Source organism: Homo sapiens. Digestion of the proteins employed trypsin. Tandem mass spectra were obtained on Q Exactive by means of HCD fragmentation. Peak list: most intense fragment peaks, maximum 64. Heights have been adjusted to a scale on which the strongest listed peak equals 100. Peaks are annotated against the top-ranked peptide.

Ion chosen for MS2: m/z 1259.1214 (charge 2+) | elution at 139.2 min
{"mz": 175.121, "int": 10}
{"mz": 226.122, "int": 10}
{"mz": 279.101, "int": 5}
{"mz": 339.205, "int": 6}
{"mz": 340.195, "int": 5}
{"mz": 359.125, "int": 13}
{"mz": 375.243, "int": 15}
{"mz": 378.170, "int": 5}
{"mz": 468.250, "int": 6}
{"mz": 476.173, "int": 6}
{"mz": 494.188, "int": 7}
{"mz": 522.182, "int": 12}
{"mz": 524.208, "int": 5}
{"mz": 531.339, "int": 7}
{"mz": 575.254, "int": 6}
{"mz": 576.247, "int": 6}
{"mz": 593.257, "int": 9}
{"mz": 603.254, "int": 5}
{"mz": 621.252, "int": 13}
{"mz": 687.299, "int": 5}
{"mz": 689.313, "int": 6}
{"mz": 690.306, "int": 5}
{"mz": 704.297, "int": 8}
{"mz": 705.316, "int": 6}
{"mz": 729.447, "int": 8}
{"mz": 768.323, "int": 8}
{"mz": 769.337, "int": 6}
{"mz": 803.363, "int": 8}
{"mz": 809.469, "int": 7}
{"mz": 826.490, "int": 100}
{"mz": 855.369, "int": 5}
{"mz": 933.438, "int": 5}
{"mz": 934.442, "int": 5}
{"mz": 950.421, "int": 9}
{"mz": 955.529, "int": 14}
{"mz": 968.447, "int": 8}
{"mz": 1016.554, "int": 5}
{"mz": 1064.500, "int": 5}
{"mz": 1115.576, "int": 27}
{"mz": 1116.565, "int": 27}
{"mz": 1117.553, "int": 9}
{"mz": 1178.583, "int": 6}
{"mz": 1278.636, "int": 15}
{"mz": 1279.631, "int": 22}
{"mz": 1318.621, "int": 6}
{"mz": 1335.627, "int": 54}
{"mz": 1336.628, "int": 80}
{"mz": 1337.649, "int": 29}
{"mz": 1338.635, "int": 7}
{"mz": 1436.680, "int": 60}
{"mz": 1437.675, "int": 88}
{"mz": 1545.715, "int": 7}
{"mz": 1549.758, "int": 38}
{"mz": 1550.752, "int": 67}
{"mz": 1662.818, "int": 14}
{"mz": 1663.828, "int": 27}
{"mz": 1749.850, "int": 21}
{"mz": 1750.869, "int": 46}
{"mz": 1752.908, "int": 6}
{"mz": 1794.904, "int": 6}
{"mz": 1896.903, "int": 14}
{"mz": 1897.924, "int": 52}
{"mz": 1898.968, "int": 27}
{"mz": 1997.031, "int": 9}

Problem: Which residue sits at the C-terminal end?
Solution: It is arginine (R).

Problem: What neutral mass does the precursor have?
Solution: 2516.228 Da, calculated as (m/z − 1.00728) × 2.

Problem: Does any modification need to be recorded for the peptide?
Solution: The answer is yes: carbamidomethylation on C14.

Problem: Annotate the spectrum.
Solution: 175.121 [y1], 359.125 [b4], 378.170 [internal DYV], 494.188 [a5], 522.182 [b5], 593.257 [a6], 621.252 [b6], 768.323 [b7], 826.490 [y8], 950.421 [b9-H2O], 955.529 [y9], 968.447 [b9], 1278.636 [y11], 1279.631 [y11 iso1], 1318.621 [y12-NH3], 1335.627 [y12], 1336.628 [y12 iso1], 1436.680 [y13], 1437.675 [y13 iso1], 1549.758 [y14], 1550.752 [y14 iso1], 1749.850 [y16]

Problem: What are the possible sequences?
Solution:
1. GGEDYVFSLLTGYC[Carbamidomethyl]EPPTGVSLR, 0.99

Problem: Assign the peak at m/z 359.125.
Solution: The peak at m/z 359.125 comes from b4, that is, the first 4 residues (GGED), charge 1+.

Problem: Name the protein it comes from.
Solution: Cytochrome c1, heme protein, mitochondrial (CYC1, P08574), residues 206 to 228.

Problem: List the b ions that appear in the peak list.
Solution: b4, b5, b6, b7 and b9.